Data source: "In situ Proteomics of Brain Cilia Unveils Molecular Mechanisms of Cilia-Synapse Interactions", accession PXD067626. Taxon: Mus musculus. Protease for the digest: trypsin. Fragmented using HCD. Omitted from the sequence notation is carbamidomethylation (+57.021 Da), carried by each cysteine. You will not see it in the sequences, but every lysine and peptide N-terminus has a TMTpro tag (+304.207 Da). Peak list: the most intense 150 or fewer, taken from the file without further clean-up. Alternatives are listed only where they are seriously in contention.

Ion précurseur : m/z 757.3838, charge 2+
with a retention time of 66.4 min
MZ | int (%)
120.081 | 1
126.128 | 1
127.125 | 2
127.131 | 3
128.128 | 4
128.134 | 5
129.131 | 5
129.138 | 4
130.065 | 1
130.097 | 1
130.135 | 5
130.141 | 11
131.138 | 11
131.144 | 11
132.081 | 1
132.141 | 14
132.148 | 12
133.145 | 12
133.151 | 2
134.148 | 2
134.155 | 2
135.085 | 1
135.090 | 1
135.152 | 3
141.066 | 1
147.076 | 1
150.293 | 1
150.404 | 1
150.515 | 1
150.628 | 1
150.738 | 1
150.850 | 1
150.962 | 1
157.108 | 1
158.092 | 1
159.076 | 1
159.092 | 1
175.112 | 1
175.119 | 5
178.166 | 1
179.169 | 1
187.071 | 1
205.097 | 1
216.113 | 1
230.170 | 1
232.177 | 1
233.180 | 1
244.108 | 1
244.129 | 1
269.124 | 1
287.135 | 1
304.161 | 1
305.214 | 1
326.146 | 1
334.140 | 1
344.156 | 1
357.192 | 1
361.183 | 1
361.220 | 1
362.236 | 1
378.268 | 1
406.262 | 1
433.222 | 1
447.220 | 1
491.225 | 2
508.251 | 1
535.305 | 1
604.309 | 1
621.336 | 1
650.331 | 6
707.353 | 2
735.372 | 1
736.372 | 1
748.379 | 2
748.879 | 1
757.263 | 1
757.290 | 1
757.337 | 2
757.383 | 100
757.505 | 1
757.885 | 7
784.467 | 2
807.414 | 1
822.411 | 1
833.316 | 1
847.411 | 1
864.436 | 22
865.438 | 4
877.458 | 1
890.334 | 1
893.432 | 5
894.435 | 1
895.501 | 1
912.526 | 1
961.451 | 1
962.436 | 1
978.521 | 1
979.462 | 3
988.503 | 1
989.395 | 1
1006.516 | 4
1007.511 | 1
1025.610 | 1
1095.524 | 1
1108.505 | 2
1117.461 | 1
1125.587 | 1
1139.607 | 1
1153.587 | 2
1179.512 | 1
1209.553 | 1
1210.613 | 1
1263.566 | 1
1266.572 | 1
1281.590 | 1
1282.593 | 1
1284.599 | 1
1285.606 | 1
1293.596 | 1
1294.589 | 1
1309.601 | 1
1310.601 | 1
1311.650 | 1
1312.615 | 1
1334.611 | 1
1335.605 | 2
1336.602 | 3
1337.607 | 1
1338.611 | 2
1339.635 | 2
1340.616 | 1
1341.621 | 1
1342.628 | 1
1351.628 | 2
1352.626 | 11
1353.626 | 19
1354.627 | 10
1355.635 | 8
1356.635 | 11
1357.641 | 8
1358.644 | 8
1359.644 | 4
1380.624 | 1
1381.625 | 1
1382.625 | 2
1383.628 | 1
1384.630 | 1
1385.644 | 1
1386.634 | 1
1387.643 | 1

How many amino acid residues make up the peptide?
10 residues.

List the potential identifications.
TEDGWIFGER [99%]

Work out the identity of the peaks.
ion	m/z
imm. F	120.081
reporter	126.128
reporter	127.125
reporter	127.131
reporter	128.128
reporter	128.134
reporter	129.131
reporter	129.138
reporter	130.135
reporter	130.141
reporter	131.138
reporter	131.144
reporter	132.141
reporter	132.148
reporter	133.145
reporter	133.151
reporter	134.148
reporter	134.155
reporter	135.152
y1-H2O+	157.108
y1-NH3+	158.092
int GE-CO	159.076
imm. W	159.092
y1+	175.119
int GE	187.071
int FG	205.097
int GW-CO	216.113
int GW	244.108
y2-NH3+	287.135
y2+	304.161
tag ion	305.214
int FGE	334.140
y3-NH3+	344.156
int GWI	357.192
y3+	361.183
a1+	378.268
b1+	406.262
int IFGE	447.220
y4-NH3+	491.225
y4+	508.251
b2+	535.305
y5-NH3+	604.309
y5+	621.336
b3+	650.331
b4+	707.353
parent-H2O++	748.379
parent-H2O++ 13C	748.879
parent++	757.383
parent++ 13C	757.885
y6+	807.414
y7-NH3+	847.411
y7+	864.436
a5+	865.438
b5+	893.432
b5+ 13C	894.435
y8-H2O+	961.451
y8-NH3+	962.436
a6+	978.521
y8+	979.462
b6-H2O+	988.503
b6+	1006.516
b6+ 13C	1007.511
y9+	1108.505
a7+	1125.587
b7+	1153.587
b8+	1210.613

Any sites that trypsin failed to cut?
Zero missed sites.